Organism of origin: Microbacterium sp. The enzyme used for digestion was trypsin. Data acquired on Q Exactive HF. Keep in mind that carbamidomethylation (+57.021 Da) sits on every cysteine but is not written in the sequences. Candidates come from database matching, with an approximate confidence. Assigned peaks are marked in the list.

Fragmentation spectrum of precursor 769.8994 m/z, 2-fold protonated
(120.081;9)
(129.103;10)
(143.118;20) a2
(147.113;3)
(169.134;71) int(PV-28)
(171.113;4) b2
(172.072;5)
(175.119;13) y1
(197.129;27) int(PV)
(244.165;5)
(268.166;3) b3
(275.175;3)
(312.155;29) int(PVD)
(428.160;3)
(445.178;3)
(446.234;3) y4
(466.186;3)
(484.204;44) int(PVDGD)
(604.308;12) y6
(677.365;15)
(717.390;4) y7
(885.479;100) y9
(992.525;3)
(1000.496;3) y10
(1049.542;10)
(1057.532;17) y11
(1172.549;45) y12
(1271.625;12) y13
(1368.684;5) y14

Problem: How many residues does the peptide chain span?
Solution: Length: 16 residues.

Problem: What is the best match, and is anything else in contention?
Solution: GIPVDGDPALSAAAER (high, 90%)

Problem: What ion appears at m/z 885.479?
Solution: m/z 885.479 is y9: the last 9 residues (PALSAAAER), charge 1+.

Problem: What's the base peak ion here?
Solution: The ion observed at m/z 885.479 is y9. It represents the last 9 residues (PALSAAAER), charge 1+.